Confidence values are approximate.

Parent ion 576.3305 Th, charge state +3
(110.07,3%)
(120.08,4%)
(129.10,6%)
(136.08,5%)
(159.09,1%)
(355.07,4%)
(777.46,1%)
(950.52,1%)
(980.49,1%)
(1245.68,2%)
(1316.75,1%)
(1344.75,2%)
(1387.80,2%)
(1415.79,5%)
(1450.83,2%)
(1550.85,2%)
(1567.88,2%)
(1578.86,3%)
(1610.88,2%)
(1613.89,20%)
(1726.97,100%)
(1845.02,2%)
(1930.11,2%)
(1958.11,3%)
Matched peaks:
ion	m/z
precursor	1726.97
b12-NH3	1415.79
imm. Y	136.08
imm. F	120.08
b13-NH3	1578.86
y13-NH3	1610.88
b10-NH3	1245.68
b11-NH3	1344.75
b7	950.52
y7	777.46
Proposed peptide: VFRRYVEVGRVAYI, probability 60% / another sequence or form, probability 40%

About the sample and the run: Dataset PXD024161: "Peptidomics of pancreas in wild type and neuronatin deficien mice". The sample is from Mus musculus. The sample: material: pancreas; extract: peptides, guanidine HCl extraction and solid phase extraction, reduced and alkylated. These peptides were analyzed without prior protease digestion. The peptides were measured on Q Exactive.